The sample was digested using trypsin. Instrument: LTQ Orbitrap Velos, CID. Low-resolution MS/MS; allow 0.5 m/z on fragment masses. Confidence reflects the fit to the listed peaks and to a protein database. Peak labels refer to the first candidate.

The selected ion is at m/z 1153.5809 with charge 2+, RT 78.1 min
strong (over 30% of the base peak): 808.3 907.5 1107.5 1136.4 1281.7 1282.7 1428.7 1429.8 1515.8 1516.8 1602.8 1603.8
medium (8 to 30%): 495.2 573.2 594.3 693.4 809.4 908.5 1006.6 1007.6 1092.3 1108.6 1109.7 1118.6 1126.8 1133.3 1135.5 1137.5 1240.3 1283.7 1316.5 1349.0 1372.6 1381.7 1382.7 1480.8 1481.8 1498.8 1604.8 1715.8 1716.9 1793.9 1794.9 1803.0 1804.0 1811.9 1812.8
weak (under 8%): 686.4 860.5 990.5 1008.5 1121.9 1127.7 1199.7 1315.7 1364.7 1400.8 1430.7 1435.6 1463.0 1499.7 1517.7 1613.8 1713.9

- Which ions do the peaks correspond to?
  y4 495.2 | y5 594.3 | y6 693.4 | y7 808.3 | y8 907.5 | y9 1006.6 | y10 1107.5 | y11 1281.7 | y12 1428.7 | y13 1515.8 | y14 1602.8 | y15 1715.8 | y16 1803.0 | b10 1199.7 | b13 1498.8 | b14 1613.8 | b16 1811.9 | b5-18 573.2 | b6-18 686.4 | b8-18 860.5 | b16-18 1793.9 | y7 13C 809.4 | y8 13C 908.5 | y10 13C 1108.6 | y11 13C 1282.7 | y12 13C 1429.8 | b13 13C 1499.7 | y13 13C 1516.8 | y14 13C 1603.8 | y15 13C 1716.9 | y16 13C 1804.0 | b16 13C 1812.8

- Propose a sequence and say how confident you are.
  1) INEFSISSFC[Propionamide]TVVDVVNFSK	strong, 90%

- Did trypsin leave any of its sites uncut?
  It has none.